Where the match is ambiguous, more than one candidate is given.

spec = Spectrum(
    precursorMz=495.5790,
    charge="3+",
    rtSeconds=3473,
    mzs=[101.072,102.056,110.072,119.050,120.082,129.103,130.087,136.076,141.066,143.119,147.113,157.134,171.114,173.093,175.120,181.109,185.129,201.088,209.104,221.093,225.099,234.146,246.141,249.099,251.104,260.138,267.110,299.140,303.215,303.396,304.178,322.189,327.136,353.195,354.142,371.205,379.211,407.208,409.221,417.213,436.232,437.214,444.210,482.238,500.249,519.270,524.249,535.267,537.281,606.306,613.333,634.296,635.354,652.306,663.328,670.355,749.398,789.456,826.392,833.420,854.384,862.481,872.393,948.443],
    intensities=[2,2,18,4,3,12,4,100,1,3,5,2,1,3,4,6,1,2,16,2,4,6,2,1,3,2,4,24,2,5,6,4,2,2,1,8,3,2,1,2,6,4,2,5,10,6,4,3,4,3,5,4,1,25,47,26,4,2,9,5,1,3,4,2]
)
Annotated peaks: immonium E = 102.056, immonium H = 110.072, y1-H2O = 129.103, y1-NH3 = 130.087, immonium Y = 136.076, internal LG-CO = 143.119, y1 = 147.113, internal AL-CO = 157.134, internal LG = 171.114, a2 = 181.109, internal AL = 185.129, b2 = 209.104, internal YG = 221.093, internal HS = 225.099, y2 = 234.146, internal EH-H2O = 249.099, b6-H2O++ = 260.138, internal EH = 267.110, b3-H2O = 304.178, b3 = 322.189, y3-H2O = 353.195, internal EHS = 354.142, y3 = 371.205, b4 = 379.211, y7++ = 417.213, b5 = 436.232, internal GIEH = 437.214, y4-H2O = 482.238, y4 = 500.249, b6-H2O = 519.270, b6 = 537.281, y5 = 613.333, b7-H2O = 634.296, b7 = 652.306, y6 = 670.355, y7 = 833.420, b9-H2O = 854.384, b9 = 872.393, y8 = 948.443
Interpretation: HALGGTDYGIEHSK 0.99
PTMs: none | Monoisotopic mass: 1483.7056 Da | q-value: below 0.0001 | Precursor neutral mass: 1483.715 Da
Further peaks fit a co-eluting peptide: YYGAQTMR, charge 2, m/z 495.23; its peaks: y1 = 175.120, b2 = 327.136, y3 = 407.208, y4 = 535.267, y5 = 606.306, y6 = 663.328, y7 = 826.392

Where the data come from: Taxonomy: Drosophila melanogaster. Protein digestion was performed with trypsin. Fragmentation by HCD.